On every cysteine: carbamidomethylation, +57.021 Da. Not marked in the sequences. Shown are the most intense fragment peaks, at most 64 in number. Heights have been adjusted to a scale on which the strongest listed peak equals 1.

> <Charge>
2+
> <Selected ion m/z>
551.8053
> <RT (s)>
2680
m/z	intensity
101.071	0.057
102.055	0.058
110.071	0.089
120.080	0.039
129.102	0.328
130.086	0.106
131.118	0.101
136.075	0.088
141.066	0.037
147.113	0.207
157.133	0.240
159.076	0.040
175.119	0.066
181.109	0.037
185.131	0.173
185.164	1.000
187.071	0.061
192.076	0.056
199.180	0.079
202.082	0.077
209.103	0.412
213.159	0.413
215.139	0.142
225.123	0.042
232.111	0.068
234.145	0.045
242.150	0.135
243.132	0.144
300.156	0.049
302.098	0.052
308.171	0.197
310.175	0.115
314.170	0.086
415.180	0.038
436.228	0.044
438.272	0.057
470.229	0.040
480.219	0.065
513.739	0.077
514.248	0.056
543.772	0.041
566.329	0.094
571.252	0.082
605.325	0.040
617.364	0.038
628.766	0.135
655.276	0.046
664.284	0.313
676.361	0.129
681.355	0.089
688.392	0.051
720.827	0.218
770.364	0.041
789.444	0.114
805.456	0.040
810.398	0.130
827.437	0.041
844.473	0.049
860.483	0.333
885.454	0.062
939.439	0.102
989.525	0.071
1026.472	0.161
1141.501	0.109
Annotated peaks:
ion	m/z
imm E	102.055
y1-H2O	129.102
y1-NH3	130.086
y1	147.113
a2	215.139
b2-H2O	225.123
y2	234.145
b2	243.132
b3	314.170
y6	605.325
y7	676.361
b7-H2O	681.355
y8	789.444
y9	860.483
y10	989.525
Peptide: IEAIANSAVSK
Reliability: 99%
Runners-up: none
Chemical formula: C47H83N13O17
Matched intensity: 25%
Cleavages seen: 7 of 10
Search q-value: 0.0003
Measured neutral mass: 1101.596 Da
Likely co-fragmented peptide: IVIADDSEEDQKYK/3 at m/z 551.60, with b2 213.159, y2 310.175, y3 438.272, y4 566.329, y6 810.398, y7 939.439, y8 1026.472, y9 1141.501

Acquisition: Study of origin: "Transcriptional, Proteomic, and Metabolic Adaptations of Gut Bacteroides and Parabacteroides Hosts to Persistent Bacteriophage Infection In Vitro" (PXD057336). enzyme=trypsin. The peptide ions were fragmented by HCD; the mass spectrometer was Orbitrap Exploris 480.